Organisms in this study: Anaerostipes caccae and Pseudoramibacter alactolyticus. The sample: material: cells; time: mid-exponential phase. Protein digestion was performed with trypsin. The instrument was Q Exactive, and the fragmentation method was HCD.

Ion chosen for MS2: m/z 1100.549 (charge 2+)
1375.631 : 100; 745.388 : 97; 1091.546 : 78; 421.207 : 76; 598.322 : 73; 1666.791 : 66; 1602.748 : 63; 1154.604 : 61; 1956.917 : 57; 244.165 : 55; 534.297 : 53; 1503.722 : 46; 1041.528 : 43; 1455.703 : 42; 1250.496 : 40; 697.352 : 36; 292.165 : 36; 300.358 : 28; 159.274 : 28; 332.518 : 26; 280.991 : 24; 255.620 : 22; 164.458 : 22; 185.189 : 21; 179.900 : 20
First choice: YKEIYKSELGEDFPQEPK
Confidence: 99%
Not ruled out: n/a
Theoretical neutral mass: 2199.0736 Da | Explained intensity: 81% | Bonds covered: 10 of 17 | Protein: Pyruvate, phosphate dikinase (ppdK, B0MAG9) | Residues the ladder does not order: Y1-K2, S7-E8, G10-D12, P14-E16, P17-K18
Fragment ions: y2 (244.165), b2 (292.165), b3 (421.207), b4 (534.297), y5 (598.322), b5 (697.352), y6 (745.388), b8 (1041.528), prec-H2O++ (1091.546), b9 (1154.604), y12 (1375.631), b12 (1455.703), y13 (1503.722), b13 (1602.748), y14 (1666.791), b16 (1956.917)